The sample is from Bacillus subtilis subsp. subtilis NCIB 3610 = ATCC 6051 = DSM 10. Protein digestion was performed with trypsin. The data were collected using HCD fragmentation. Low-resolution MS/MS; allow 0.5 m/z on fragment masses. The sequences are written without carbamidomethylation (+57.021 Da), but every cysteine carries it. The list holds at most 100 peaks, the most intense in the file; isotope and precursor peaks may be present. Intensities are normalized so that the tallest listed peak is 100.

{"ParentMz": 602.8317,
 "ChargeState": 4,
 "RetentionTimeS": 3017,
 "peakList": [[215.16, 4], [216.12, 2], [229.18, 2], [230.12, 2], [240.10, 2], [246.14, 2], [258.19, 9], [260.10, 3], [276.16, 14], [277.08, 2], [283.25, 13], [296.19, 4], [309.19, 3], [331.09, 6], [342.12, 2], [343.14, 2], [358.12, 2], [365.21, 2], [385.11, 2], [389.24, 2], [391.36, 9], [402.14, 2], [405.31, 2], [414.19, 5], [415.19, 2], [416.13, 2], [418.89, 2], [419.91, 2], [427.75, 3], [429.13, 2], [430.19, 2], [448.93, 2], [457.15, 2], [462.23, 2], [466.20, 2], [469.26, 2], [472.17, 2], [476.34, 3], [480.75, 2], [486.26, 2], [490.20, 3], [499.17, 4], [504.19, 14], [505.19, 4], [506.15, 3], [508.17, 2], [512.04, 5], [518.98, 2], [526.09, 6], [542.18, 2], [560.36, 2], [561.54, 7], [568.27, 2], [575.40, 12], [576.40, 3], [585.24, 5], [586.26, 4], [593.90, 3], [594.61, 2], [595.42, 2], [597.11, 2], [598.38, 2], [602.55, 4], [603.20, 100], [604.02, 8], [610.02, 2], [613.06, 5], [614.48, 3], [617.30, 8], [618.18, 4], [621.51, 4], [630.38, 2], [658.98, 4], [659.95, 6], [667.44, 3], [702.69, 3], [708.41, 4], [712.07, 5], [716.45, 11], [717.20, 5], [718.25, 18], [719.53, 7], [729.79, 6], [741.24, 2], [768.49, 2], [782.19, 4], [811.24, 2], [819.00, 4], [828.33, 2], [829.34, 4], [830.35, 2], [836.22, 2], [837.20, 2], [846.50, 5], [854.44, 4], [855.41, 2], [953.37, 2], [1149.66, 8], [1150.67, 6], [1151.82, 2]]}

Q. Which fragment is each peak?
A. 276.16 y2, 391.36 y3, 504.19 y4, 617.30 y5, 718.25 y6, 846.50 y7, 630.38 y11^2, 729.79 y13^2, 365.21 b4, 466.20 b5, 854.44 b8, 427.75 b8^2, 476.34 b9^2, 526.09 b10^2, 1149.66 b11, 575.40 b11^2, 716.45 b14^2, 782.19 b15^2, 486.26 y4-H2O, 505.19 y4 13C, 618.18 y5 13C, 855.41 b8 13C, 1150.67 b11 13C

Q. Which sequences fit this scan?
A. LGGHTFKLPVVPANMQTIIDEK (confidence 0.99)

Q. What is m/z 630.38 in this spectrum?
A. m/z 630.38 represents y11^2, namely the last 11 residues (PANMQTIIDEK), charge 2+.

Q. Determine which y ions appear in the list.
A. y2, y3, y4, y5, y6, y7, y11 and y13.

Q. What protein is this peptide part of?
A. GMP reductase (guaC, O05269), residues 31 to 52.

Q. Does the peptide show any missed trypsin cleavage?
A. No cut occurred after K7, so the count is 1.